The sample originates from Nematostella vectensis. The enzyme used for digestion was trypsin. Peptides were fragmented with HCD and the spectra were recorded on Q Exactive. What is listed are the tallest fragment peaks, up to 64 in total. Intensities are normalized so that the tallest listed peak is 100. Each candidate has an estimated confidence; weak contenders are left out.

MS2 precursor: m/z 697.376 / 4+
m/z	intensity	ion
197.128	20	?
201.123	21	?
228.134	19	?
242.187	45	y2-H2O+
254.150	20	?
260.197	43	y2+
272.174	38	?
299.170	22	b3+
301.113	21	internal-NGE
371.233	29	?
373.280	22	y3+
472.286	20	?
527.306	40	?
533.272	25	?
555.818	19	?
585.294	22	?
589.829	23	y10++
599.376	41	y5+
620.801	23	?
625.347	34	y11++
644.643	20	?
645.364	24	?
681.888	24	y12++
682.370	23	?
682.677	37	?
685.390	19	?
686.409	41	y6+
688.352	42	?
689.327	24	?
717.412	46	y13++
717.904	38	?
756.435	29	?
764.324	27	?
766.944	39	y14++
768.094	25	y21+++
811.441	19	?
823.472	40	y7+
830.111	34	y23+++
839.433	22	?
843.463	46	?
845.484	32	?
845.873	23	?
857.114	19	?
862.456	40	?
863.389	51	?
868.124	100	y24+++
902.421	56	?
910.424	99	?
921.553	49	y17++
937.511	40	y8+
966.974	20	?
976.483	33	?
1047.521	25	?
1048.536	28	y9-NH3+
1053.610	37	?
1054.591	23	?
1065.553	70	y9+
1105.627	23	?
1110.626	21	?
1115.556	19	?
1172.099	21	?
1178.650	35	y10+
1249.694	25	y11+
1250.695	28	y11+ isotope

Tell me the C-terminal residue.
Lysine, K.

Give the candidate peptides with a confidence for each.
1. AINGEDGC[Carbamidomethyl]KPVLVAIALQNHSPEILK (confidence 99%)

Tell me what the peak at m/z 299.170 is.
What appears at m/z 299.170 is b3+, namely the first 3 residues (AIN), charge 1+.

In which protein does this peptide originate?
Proteasome assembly chaperone 3 (psmg3, A7SP74), residues 95 to 120.

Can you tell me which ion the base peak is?
m/z 868.124 is identified as y24+++, representing the last 24 residues (NGEDGCKPVLVAIALQNHSPEILK), charge 3+.